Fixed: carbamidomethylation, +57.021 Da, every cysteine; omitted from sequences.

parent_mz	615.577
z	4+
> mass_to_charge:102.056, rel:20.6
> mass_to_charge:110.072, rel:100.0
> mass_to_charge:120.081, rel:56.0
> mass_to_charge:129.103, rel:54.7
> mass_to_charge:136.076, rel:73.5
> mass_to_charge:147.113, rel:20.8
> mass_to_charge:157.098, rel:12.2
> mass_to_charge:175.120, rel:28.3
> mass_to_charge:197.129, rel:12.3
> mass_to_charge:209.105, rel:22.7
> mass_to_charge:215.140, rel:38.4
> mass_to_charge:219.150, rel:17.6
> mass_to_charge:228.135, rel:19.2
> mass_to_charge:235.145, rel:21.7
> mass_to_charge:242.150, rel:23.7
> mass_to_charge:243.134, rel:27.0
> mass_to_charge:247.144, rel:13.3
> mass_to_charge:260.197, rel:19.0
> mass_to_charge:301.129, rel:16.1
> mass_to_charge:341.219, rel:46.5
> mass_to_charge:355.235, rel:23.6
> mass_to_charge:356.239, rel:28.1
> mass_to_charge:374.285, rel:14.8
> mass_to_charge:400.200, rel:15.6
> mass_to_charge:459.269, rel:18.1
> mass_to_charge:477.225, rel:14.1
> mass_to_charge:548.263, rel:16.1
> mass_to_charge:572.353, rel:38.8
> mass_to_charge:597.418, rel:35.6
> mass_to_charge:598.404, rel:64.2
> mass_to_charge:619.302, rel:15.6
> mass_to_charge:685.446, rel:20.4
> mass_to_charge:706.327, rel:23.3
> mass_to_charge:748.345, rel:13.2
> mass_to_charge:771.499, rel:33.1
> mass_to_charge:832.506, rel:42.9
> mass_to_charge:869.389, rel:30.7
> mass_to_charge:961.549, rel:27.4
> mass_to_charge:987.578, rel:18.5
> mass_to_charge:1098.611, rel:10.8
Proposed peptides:
* VYHAYNDKVGITHEFILNGLR (90%)
Modified residues: none
Formula: C113H171N31O31
Explained intensity: 62%
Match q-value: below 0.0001
Source protein: Ergothioneine biosynthesis protein 1 (egt-1, Q7RX33)
Protein's organism: Neurospora crassa
Measured neutral mass: 2458.279 Da
Fragment matches:
mz,ion
175.120,y1
459.269,y4
572.353,y5
685.446,y6
832.506,y7
961.549,y8
1098.611,y9
400.200,b3
748.345,b6
235.145,a2
129.103,int(VG-CO)
157.098,int(VG)
197.129,int(IT-H2O)
209.105,int(HA)
215.140,int(IT)
228.135,int(LN)
301.129,int(YH)
341.219,int(ILN)
102.056,imm(E)
110.072,imm(H)
120.081,imm(F)
136.076,imm(Y)

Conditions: The analysed material came from Neurospora crassa. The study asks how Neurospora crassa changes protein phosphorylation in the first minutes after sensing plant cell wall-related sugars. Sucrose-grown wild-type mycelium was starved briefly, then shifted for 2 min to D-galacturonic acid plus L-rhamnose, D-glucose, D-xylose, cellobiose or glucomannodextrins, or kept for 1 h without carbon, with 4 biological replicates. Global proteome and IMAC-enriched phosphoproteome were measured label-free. Recorded for this sample: strain: FGSC 2489; genotype: wild type; medium: Vogel's salts, pre-grown on 2% sucrose; treatment: D-xylose; dose: 2 mM; time: 2 minute. enzyme=trypsin. What were the spectra measured on? Q Exactive.